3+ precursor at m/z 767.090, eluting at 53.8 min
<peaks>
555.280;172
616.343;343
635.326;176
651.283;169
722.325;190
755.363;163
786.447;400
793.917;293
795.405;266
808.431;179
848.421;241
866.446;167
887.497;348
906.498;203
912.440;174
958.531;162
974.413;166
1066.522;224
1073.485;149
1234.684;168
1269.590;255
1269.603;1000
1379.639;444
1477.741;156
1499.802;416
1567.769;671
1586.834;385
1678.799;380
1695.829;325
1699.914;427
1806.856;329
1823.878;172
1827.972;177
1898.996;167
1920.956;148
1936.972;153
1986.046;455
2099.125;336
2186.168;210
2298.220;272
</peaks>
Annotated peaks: 793.917 (y14^2) | 1499.802 (y13) | 1586.834 (y14) | 1699.914 (y15) | 1827.972 (y16) | 1898.996 (y17) | 1986.046 (y18) | 2099.125 (y19) | 2186.168 (y20)
Matches:
1. ISLSAQLSPQEVEDLVIKSDK (0.85)
Mods: none; Chemical formula: C100H171N25O36; Calculated mass: 2298.2319 Da; Backbone bonds with an ion: 8 of 20; Species: Chryseobacterium nematophagum; Measured neutral mass: 2298.248 Da; Stretches of unproven order: P9-K21

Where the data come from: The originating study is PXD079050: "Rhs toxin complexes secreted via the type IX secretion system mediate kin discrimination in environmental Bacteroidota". The sample is from Chryseobacterium nematophagum. Recorded for this sample: material: culture supernatant (secreted proteins); time: overnight culture; extract: TCA precipitation. Proteolysis was carried out with trypsin. Source instrument: timsTOF HT.